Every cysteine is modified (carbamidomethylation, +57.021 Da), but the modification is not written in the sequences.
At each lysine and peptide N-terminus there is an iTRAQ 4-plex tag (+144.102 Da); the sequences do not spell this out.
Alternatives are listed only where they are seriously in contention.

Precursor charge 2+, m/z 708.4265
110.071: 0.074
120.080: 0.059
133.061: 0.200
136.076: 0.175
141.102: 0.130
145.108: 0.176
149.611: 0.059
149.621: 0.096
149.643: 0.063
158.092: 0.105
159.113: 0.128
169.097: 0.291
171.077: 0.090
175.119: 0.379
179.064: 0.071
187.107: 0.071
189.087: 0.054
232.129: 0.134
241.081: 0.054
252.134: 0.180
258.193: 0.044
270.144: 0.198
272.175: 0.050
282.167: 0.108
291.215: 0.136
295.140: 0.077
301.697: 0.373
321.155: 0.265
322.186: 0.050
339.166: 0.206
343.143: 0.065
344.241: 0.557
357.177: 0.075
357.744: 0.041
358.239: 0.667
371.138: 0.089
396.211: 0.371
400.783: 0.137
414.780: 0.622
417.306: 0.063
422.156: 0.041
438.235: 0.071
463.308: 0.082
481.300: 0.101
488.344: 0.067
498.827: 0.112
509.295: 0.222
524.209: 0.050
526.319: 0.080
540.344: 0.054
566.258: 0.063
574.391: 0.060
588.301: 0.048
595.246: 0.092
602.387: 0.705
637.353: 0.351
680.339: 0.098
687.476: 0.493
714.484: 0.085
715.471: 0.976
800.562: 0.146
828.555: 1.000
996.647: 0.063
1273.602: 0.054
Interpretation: KANILPATSVN (firm)
Molecular formula: C57[13C]6H110N16[15N]2O18; Monoisotopic mass: 1414.8387 Da; Explained intensity: 46%; Protein: Cilia- and flagella-associated protein 45 (Cfap45, Q9D9U9); Taxon: Mus musculus; Stretches of unproven order: T8-S9
Fragment assignments: {"133.06": "y1", "145.11": "cleaved tag", "232.13": "y2", "252.13": "internal-PAT-H2O", "270.14": "internal-PAT", "357.18": "internal-PATS", "414.78": "b5++", "417.31": "b1", "463.31": "b6++", "488.34": "b2", "498.83": "b7++", "540.34": "b8-H2O++", "574.39": "a3", "588.30": "y6", "602.39": "b3", "687.48": "a4", "715.47": "b4", "800.56": "a5", "828.56": "b5", "996.65": "b7"}

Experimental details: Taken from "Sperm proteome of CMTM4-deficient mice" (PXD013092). The sample under study is from Mus musculus. Sample details: material: sperm; itraq mix: Cmtm4 knockout and wild type. Proteins were digested with trypsin. MS instrument: Q Exactive.